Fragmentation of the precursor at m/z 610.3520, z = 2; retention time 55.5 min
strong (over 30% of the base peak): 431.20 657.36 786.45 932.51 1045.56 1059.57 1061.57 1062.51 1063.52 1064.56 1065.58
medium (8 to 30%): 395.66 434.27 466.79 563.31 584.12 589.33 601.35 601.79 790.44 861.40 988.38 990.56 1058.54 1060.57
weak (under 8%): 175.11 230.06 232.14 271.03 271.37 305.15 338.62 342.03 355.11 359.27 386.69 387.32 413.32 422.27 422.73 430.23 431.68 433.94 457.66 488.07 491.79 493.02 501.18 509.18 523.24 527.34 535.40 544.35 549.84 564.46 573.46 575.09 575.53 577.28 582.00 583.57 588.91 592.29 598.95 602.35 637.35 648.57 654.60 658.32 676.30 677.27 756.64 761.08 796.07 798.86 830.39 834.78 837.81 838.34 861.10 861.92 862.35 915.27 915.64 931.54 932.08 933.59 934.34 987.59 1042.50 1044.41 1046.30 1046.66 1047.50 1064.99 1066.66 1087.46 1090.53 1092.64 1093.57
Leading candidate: [TMTpro]-EEINAALR (0.99)
Mods: a TMTpro tag on the N-terminus
Elemental formula: C46[13C]7H91N13[15N]2O17
Calculated mass: 1218.6893 Da
Precursor mass error: +0.1 ppm
Share of listed intensity explained: 29%
Cleavages seen: 7 of 7
Neutral mass: 1218.689 Da
Order not fixed by the main ion series: none
Peak labels:
175.11 y1
359.27 y3
413.32 y4-NH3
430.23 y4
434.27 b1
527.34 y5-NH3
535.40 a2
544.35 y5
563.31 b2
564.46 b2+i
601.35 prec-H2O^2
657.36 y6
676.30 b3
677.27 b3+i
786.45 y7
790.44 b4
861.40 b5
932.51 b6
933.59 b6+i
1045.56 b7

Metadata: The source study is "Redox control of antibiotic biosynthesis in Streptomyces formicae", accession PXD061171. The sample was taken from Streptomyces formicae. Sample details: material: whole-cell biomass; medium: SFM agar; time: 5 days growth. Digestion of the proteins employed trypsin. Instrument: Orbitrap Eclipse (fragmentation by CID). MS2 resolution: low (0.5 m/z tolerance).